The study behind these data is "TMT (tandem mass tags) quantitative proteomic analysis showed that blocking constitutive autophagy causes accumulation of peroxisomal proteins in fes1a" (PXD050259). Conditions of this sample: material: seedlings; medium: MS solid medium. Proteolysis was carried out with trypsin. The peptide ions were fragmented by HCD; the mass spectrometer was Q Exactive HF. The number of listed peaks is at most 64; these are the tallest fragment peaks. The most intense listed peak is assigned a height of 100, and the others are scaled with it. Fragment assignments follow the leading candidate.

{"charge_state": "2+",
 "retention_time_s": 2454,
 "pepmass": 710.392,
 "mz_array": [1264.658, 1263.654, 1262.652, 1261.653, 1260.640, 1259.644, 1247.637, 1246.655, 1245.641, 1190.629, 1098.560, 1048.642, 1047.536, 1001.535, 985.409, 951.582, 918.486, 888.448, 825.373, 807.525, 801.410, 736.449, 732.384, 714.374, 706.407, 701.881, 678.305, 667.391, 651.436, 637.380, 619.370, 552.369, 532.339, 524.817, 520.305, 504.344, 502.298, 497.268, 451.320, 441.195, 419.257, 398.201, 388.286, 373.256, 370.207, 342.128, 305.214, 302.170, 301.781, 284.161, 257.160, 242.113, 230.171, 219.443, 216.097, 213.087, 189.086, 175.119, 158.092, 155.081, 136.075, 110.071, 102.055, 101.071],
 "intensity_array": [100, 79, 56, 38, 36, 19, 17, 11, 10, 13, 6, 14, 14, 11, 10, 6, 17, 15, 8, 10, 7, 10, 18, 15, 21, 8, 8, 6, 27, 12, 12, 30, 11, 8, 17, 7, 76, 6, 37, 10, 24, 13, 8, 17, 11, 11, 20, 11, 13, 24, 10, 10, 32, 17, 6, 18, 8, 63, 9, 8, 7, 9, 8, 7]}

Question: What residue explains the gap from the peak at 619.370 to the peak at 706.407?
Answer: Between the peaks lies a gap of 87.037, matching serine (S), for which the residue mass is 87.032.

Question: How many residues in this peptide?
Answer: Length: 10 residues.

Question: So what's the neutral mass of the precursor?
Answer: Multiplying (m/z − 1.00728) by 2 gives a neutral mass of 1418.769 Da.

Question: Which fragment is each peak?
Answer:
mz,ion
175.12,y(1) +R
373.26,y(3) +VV
502.30,y(4) +E
714.37,y(6) +PD
801.41,y(7) +S
888.45,y(8) +S
1001.54,y(9) +I
419.26,b(1) +(tmtpro)-N
532.34,b(2) +I
619.37,b(3) +S
706.41,b(4) +S
918.49,b(6) +PD
1047.54,b(7) +E
1245.64,b(9) +VV
158.09,y(1)-NH3
257.16,y(2)-NH3
504.34,a(2)
701.88,precursor-NH3++
342.13,internal PDE
441.20,internal PDEV
102.06,E immonium
305.21,whole tag
1246.66,b(9) isotope

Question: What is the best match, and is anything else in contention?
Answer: (tmtpro)-NISSPDEVVR (confident, 99%)

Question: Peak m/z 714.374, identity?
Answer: mz=714.374; ion=y(6); description=the last 6 residues (PDEVVR), charge 1+

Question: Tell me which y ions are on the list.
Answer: y1, y3, y4, y6, y7, y8 and y9.